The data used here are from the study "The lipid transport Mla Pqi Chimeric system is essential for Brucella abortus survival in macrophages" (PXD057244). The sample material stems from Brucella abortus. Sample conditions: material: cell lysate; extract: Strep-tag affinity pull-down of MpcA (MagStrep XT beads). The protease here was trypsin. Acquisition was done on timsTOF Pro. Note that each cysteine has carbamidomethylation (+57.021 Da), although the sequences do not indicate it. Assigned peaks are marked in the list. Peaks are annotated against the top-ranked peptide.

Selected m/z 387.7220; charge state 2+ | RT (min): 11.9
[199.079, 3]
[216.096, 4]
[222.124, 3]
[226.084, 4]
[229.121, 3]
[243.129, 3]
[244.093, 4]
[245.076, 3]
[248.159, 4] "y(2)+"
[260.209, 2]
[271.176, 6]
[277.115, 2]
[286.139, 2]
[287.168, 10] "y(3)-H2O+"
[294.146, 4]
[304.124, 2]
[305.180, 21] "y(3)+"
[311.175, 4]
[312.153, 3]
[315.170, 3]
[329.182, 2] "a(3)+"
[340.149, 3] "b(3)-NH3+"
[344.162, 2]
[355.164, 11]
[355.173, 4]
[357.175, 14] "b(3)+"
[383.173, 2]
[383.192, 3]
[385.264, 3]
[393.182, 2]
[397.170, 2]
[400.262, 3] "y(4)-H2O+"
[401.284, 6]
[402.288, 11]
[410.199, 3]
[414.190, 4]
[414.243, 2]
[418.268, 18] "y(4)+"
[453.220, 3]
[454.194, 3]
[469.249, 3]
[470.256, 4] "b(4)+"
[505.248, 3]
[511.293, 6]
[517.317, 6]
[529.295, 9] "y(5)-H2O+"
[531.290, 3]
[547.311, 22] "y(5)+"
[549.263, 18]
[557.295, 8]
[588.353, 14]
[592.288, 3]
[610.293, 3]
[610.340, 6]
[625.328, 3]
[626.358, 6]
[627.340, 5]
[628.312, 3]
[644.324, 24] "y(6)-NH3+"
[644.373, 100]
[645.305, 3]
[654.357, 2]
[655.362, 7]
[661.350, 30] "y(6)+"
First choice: LNELGTK
Probability: 99%
Mods: none
Elemental formula: C33H59N9O12
Theoretical neutral mass: 773.4283 Da
Intensity explained: 34%
Cleavages seen: 5 of 6
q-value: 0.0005
Observed mass: 773.429 Da
Order not shown by the fragments: T6-K7